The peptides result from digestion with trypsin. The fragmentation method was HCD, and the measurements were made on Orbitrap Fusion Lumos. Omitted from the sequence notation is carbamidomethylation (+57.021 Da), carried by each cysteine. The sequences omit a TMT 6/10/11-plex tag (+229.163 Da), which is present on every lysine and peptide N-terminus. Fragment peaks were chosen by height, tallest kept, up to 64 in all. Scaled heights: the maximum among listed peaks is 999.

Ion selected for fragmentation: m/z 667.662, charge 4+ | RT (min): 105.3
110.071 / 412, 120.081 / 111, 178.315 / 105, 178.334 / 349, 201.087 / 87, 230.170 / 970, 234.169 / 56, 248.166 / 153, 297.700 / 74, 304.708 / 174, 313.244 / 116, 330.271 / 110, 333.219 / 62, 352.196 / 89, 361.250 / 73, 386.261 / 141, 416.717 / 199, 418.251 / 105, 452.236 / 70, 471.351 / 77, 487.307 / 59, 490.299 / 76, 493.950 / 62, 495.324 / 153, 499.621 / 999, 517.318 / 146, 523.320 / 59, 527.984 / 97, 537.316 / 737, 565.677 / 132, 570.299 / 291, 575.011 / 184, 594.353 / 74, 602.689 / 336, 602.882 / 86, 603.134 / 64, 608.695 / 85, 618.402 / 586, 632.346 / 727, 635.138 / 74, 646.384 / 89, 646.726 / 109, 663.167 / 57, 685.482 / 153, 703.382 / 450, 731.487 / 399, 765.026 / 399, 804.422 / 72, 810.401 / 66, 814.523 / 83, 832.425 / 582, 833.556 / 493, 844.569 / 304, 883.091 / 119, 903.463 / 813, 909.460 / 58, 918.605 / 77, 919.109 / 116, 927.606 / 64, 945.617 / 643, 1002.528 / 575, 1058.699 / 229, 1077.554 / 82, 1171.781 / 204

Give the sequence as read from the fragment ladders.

Neutral mass 2666.619 Da (precursor m/z 667.662, 4+).

y series (read from the C-terminus; start 19.018, water plus a proton):
y ion 618.402: +599.384 = a gap (residues unknown)
y ion 731.487: +113.085 = L/I
y ion 844.569: +113.082 = L/I
y ion 945.617: +101.048 = T
y ion 1058.699: +113.082 = L/I
y ion 1171.781: +113.082 = L/I
From the end of the y ladder to the whole peptide (MH+): 1495.85 = a gap (residues unknown)

The b series is read from the N-terminus and starts from a proton (1.007):
b2 418.251: +417.244 = tentatively G + M, or S + T, after taking off the terminal +229.16, order unknown
b3 517.318: +99.067 = V
b4 632.346: +115.028 = D
b5 703.382: +71.036 = A
b6 832.425: +129.043 = E
b7 903.463: +71.038 = A
b8 1002.528: +99.065 = V

b 1002.528 plus y 1171.781 differs from the neutral mass plus two protons by 494.32 = tentatively H + K(+229.16), order unknown

So far the sequence reads {417.244}VDAEAV{494.32}LLTLL{599.384}, with masses in place of the unread parts. Any L could be I.

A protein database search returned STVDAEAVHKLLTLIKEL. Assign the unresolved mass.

The gap of 417.244 is [TMT6plex]-ST, calculated 417.243.
The gap of 494.32 is HK[TMT6plex], calculated 494.317.
The gap of 599.384 is K[TMT6plex]EL, calculated 599.385.
Whole peptide: calculated 2666.619 Da, measured 2666.619.

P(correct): 99%
Assignments: 618.402 is y3; 731.487 is y4; 844.569 is y5; 945.617 is y6; 1058.699 is y7; 1171.781 is y8; 765.026 is y9^2; 833.556 is y10^2; 883.091 is y11^2; 918.605 is y12^2; 418.251 is b2; 517.318 is b3; 632.346 is b4; 703.382 is b5; 832.425 is b6; 903.463 is b7; 1002.528 is b8; 570.299 is b9^2; 499.621 is b10^3; 537.316 is b11^3; 575.011 is b12^3; 608.695 is b13^3; 646.384 is b14^3; 927.606 is y6-H2O; 201.087 is internal AE; 471.351 is internal KL; 487.307 is internal KE; 495.324 is internal HK; 685.482 is internal KLLT; 110.071 is immonium H; 230.170 is cleaved tag; 919.109 is y12^2 M+1